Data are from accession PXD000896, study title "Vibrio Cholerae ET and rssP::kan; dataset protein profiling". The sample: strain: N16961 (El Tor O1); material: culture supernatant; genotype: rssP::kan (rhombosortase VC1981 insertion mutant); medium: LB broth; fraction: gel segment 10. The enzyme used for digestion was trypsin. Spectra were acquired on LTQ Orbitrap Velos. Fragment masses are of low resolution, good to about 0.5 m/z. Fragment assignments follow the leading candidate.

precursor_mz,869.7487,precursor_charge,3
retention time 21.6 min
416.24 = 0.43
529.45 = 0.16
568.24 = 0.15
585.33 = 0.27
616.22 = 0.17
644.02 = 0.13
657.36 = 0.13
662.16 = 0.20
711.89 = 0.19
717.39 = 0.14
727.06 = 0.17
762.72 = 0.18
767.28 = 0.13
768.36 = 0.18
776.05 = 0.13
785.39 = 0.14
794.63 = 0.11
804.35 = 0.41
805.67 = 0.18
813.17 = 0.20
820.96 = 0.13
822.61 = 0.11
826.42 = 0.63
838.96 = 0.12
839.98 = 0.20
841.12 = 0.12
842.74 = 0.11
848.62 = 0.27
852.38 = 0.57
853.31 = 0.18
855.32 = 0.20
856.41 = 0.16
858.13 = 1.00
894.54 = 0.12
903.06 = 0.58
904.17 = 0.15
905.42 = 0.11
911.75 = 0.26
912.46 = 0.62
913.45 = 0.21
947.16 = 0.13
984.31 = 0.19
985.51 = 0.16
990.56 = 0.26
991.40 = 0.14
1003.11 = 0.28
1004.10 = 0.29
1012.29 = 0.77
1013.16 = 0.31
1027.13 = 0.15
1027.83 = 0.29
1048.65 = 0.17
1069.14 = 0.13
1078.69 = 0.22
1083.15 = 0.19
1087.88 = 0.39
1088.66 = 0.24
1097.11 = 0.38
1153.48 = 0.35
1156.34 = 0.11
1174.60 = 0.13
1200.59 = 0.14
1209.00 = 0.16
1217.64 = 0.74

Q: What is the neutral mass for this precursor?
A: 2606.224 Da. Working: subtract the proton mass 1.00728 from the m/z, then multiply by 3.

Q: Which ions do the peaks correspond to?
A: 416.24 y3 +LQR | 529.45 y4 +I | 616.22 y5 +S | 717.39 y6 +T | 804.35 y7 +S | 662.16 y12(2+) | 1012.29 y19(2+) | 1097.11 y21(2+) +GI | 585.33 b6 | 785.39 b8 +SI | 984.31 b10 +AQ | 1153.48 b23(2+) | 568.24 b6-NH3 | 767.28 b8-H2O | 768.36 b8-NH3

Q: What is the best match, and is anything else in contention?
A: NANDGISIAQTAEGAM(+15.99)NESTSILQR (confidence 99%)

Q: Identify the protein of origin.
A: Flagellin A (flaA, P0C6C3), residues 67 to 91.

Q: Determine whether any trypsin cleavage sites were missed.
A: Zero.

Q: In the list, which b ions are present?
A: b6, b8, b10 and b23.

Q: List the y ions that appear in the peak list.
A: y3, y4, y5, y6, y7, y12, y19 and y21.